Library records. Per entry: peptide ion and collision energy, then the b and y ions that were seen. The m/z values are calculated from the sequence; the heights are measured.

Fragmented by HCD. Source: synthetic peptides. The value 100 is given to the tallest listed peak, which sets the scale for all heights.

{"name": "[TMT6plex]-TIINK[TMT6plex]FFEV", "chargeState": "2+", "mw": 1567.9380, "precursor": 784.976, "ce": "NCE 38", "mz": [331.2179, 444.3019, 514.8470, 557.3860, 588.3813, 661.9155, 671.4290, 726.4368, 898.5236, 1012.5665, 1125.6505, 1238.7346], "intensity": [100, 62, 67, 52, 86, 68, 38, 95, 19, 50, 31, 21], "assignment": ["b1", "b2", "b5++", "b3", "b6++", "b7++", "b4", "b8++", "y5", "y6", "y7", "y8"]}

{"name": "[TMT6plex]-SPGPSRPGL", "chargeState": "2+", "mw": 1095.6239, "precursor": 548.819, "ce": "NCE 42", "mz": [132.1019, 189.1234, 286.1761, 313.6847, 317.2022, 390.7218, 406.2348, 442.2773, 454.7612, 471.2765, 483.2719, 529.3093, 568.3292, 626.3621, 655.3613, 683.3835, 780.4363, 908.5151], "intensity": [2, 4, 59, 2, 100, 3, 48, 4, 2, 63, 6, 2, 2, 12, 18, 19, 88, 1], "assignment": ["y1", "y2", "y3", "y6++", "b1", "y8++", "b6++", "y4", "b7++", "b3", "b8++", "y5", "b4", "y6", "b5", "y7", "y8", "b7"]}

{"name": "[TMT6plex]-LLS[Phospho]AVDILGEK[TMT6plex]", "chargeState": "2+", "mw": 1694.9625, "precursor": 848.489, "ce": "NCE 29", "mz": [343.2543, 376.2757, 456.3383, 505.3183, 562.3398, 675.4238, 788.5079, 793.4422, 903.5349, 908.4692, 1002.6033, 1021.5532, 1073.6404, 1134.6373], "intensity": [92, 80, 58, 14, 65, 48, 100, 27, 53, 25, 24, 15, 51, 17], "assignment": ["b1", "y1", "b2", "y2", "y3", "y4", "y5", "b5", "y6", "b6", "y7", "b7", "y8", "b8"]}

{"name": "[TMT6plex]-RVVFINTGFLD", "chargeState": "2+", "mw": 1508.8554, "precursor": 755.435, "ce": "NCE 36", "mz": [247.1288, 386.2713, 394.1973, 422.7840, 479.8054, 485.3397, 530.3292, 558.8400, 584.4081, 632.3742, 688.9162, 731.4766, 844.5606, 958.6036, 1059.6512, 1116.6727, 1263.7411], "intensity": [18, 5, 1, 7, 21, 2, 18, 100, 5, 37, 7, 8, 6, 8, 2, 18, 7], "assignment": ["y2", "b1", "y3", "b5++", "b6++", "b2", "b7++", "b8++", "b3", "b9++", "b10++", "b4", "b5", "b6", "b7", "b8", "b9"]}

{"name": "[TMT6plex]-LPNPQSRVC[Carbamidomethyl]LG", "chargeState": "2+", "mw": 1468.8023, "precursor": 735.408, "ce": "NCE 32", "mz": [343.2543, 349.1540, 458.7371, 511.8009, 554.3500, 564.2849, 641.3504, 691.3556, 779.4613, 866.4933, 916.4669, 1030.5099, 1127.5626], "intensity": [68, 1, 1, 4, 11, 3, 4, 1, 4, 1, 17, 4, 100], "assignment": ["b1", "y3", "y8++", "b7++", "b3", "y10++", "b9++", "y6", "b5", "b6", "y8", "y9", "y10"]}